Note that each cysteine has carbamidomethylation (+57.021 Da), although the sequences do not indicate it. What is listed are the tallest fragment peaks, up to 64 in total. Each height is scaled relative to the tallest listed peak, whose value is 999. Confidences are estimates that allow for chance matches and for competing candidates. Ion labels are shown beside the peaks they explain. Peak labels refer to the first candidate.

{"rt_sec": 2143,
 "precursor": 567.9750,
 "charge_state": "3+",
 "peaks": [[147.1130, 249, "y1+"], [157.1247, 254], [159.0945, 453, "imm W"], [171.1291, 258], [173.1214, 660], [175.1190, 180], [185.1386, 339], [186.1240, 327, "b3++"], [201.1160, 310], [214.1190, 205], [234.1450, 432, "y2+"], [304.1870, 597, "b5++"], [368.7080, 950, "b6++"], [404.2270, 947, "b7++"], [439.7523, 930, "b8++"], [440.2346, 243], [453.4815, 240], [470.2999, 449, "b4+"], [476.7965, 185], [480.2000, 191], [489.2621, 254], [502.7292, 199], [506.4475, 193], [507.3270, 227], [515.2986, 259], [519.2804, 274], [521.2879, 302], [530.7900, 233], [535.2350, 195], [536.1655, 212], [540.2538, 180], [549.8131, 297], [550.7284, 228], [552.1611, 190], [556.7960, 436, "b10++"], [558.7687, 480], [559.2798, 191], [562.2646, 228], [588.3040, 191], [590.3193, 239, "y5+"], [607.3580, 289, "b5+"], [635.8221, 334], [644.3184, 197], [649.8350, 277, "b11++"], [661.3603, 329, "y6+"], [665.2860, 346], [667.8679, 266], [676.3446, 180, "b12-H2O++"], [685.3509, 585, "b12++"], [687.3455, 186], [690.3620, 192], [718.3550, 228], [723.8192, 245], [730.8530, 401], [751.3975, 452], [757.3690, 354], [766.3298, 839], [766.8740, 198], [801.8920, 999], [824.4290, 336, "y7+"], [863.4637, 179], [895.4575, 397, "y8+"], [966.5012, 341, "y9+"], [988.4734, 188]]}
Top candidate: RLTVHEAAYAWAVSK
Certainty: 0.99
Modified residues: none
Chemical formula: C78H120N22O21
Monoisotopic mass: 1700.8998 Da
Error: +2.0 ppm
Bond coverage: 12 of 14

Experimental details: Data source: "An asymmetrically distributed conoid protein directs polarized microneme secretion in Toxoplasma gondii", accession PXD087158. The material is from Toxoplasma gondii ME49. Sample details: extract: streptavidin enrichment of biotinylated proteins, in-gel tryptic digest. Cleavage enzyme: trypsin.